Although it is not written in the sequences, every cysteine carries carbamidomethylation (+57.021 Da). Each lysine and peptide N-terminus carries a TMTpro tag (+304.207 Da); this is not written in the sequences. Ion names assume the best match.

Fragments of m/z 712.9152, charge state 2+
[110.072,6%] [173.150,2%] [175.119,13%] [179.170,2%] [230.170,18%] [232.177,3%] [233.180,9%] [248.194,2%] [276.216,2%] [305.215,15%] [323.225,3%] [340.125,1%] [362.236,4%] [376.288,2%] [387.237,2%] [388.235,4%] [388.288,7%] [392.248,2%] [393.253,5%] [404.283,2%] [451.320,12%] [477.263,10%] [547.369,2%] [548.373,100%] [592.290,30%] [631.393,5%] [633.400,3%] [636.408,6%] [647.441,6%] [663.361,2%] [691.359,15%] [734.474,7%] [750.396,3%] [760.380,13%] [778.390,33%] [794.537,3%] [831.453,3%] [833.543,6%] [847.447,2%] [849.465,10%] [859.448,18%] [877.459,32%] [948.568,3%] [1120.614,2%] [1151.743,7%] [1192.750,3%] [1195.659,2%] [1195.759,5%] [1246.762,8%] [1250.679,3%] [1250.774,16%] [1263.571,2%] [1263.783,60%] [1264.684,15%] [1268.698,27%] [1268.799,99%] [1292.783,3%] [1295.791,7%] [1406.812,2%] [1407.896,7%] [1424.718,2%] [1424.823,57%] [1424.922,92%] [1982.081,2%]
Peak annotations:
| m/z | ion |
|---|---|
| 451.320 | y1 +K |
| 548.373 | y2 +P |
| 647.441 | y3 +V |
| 734.474 | y4 +S |
| 833.543 | y5 +V |
| 948.568 | y6 +D |
| 362.236 | b1 +G |
| 477.263 | b2 +D |
| 592.290 | b3 +D |
| 691.359 | b4 +V |
| 778.390 | b5 +S |
| 877.459 | b6 +V |
| 760.380 | b5-H2O |
| 859.448 | b6-H2O |
| 663.361 | a4 |
| 750.396 | a5 |
| 849.465 | a6 |
| 1424.823 | precursor |
| 305.215 | whole tag |
Likeliest peptide: GDDVSVPK (99%)
Formula: C50[13C]14H107N11[15N]4O20
Monoisotopic mass: 1423.8168 Da
Explained intensity: 44%
Backbone bonds with an ion: 7 of 7
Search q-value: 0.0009
Species: Python bivittatus

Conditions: The sample was sourced from Python bivittatus. Conditions of this sample: material: heart ventricle tissue; mixed: pooled feeding timepoints (TMT multiplex). The peptides result from digestion with trypsin. Instrument = Q Exactive HF-X. Processing: isotope clusters collapsed and converted to charge 1; other peaks left as measured.